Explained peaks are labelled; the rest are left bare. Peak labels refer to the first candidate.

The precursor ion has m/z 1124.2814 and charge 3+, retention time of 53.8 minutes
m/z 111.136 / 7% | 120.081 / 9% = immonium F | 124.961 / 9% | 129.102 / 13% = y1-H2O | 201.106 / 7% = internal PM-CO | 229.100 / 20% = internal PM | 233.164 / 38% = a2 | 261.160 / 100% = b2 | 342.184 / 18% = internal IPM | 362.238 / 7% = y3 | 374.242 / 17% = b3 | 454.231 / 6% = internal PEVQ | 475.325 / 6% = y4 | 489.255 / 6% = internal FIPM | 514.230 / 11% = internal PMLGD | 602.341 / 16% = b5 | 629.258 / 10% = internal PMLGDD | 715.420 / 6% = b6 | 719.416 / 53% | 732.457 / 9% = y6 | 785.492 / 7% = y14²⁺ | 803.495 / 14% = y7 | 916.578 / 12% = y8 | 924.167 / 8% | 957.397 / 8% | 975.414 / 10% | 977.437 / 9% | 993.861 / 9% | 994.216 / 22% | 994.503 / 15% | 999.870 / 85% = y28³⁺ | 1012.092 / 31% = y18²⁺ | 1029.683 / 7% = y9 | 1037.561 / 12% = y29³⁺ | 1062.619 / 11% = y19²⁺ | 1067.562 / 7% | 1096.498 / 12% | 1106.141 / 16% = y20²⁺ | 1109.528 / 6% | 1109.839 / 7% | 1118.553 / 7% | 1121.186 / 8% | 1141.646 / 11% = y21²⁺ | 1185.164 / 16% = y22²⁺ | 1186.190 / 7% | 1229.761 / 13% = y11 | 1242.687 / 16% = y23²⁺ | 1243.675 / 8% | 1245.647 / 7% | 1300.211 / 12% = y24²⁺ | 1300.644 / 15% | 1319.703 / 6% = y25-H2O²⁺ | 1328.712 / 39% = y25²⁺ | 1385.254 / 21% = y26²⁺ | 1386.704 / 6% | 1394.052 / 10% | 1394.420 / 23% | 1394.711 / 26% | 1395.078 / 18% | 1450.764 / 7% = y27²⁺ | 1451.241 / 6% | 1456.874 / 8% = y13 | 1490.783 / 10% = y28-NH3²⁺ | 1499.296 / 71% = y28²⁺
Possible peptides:
#1 IFIPMLGDDSASTPEVQLNLAELIAKEIKSK 99%
Modifications: none | Elemental formula: C151H252N36O48S | Theoretical neutral mass: 3369.8105 Da | Precursor error: +3.5 ppm | Cleavages seen: 21 of 30 | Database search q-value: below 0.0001

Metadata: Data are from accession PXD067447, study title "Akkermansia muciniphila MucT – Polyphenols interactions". Sample species: Akkermansia muciniphila ATCC BAA-835. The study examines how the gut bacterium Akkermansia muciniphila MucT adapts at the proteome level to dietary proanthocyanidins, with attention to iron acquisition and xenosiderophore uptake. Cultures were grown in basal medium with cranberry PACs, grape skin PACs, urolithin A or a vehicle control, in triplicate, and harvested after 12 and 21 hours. Conditions of this sample: strain: MucT (ATCC BAA-835); material: cells; medium: basal medium; treatment: vehicle control; time: 12 h. Proteins were digested with trypsin. Instrument: Orbitrap Exploris 480; fragmentation: HCD.